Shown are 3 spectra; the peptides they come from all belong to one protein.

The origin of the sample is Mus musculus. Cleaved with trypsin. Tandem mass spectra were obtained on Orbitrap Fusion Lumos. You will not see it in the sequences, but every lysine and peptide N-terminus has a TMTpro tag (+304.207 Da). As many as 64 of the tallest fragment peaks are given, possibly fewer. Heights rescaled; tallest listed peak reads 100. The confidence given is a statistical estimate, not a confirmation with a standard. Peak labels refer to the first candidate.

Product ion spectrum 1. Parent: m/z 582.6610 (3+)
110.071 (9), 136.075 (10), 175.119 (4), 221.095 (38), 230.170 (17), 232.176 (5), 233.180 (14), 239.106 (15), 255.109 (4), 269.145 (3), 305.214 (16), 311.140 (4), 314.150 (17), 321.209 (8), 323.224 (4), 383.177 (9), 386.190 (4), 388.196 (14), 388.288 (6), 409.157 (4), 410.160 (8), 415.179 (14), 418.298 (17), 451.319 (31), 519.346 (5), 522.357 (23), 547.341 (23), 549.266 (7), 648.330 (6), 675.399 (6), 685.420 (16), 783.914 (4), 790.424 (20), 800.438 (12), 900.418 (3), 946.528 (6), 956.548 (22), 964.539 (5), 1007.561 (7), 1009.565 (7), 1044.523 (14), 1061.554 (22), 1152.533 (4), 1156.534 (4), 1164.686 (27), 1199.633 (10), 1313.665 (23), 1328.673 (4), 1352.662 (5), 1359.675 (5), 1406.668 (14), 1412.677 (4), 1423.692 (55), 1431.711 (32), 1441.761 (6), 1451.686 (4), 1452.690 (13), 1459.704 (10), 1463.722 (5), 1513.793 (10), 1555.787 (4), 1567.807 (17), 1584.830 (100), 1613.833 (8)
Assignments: Imm-Y = 136.075 | tag ion = 305.214 | b1 = 418.298 | y1 = 451.319 | a2 = 519.346 | y2 = 522.357 | b2 = 547.341 | b8 2+ = 648.330 | b3 = 675.399 | y3 = 685.420 | b4 = 790.424 | b5 = 946.528 | y5 = 956.548 | b6-NH3 = 1044.523 | b6 = 1061.554 | y7 = 1199.633 | y8 = 1328.673
Suggested sequence: LEQDRDYAK [high, 99%]

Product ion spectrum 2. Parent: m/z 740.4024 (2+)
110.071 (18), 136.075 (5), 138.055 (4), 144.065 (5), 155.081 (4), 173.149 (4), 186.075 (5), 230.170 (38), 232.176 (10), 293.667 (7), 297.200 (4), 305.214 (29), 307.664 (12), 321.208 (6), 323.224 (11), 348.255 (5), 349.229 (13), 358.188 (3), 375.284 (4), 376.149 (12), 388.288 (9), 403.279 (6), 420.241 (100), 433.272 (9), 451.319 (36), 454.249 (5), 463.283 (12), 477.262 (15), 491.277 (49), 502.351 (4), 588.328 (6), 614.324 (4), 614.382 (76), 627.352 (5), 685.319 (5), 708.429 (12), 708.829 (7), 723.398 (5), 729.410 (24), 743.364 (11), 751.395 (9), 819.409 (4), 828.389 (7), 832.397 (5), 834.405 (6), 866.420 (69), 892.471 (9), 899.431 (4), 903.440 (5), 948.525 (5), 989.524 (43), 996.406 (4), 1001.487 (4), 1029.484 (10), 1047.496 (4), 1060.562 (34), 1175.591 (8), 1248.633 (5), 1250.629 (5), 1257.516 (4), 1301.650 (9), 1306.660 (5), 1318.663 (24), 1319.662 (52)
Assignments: Imm-Y = 136.075 | tag ion = 305.214 | int PYD = 376.149 | b1 = 420.241 | y1 = 451.319 | a2 = 463.283 | b2 = 491.277 | b3 = 588.328 | y2 = 614.382 | a4 = 723.398 | y3 = 729.410 | b4 = 751.395 | b5 = 866.420 | y4 = 892.471 | y5 = 989.524 | a6 = 1001.487 | b6 = 1029.484 | y6 = 1060.562
Suggested sequence: DAPYDYK [high, 99%]

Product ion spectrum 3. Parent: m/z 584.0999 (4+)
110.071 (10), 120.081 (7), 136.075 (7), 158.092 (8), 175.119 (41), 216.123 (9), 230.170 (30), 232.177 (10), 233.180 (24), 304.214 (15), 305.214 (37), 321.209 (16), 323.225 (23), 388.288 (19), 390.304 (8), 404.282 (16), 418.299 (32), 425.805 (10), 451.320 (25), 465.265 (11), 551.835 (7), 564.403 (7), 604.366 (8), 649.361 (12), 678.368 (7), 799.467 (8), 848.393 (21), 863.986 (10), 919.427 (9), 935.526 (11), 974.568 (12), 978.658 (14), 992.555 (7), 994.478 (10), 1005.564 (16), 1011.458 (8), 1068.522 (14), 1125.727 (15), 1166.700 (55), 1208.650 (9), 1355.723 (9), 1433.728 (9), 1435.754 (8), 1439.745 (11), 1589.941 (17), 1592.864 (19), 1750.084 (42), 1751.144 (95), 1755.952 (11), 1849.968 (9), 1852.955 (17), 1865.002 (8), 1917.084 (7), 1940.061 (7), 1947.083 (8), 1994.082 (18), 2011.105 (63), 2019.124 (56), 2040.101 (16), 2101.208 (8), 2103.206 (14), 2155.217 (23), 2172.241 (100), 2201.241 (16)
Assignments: Imm-F = 120.081 | y1-NH3 = 158.092 | y1 = 175.119 | y2 2+ = 304.214 | tag ion = 305.214 | a1 = 390.304 | b1 = 418.299 | b2 2+ = 425.805 | y8 2+ = 678.368 | b8 2+ = 799.467 | b9 2+ = 863.986 | b3 = 978.658 | b4 = 1125.727 | y7 = 1208.650 | y8 = 1355.723
Suggested sequence: IKQFSQQEEKR [high, 99%]

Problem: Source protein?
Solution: Serine/threonine-protein kinase 10 (Stk10, O55098).

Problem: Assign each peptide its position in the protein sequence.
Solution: DAPYDYK (211-217), LEQDRDYAK (643-651), IKQFSQQEEKR (839-849).

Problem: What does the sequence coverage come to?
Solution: Coverage 3% (27/966 residues).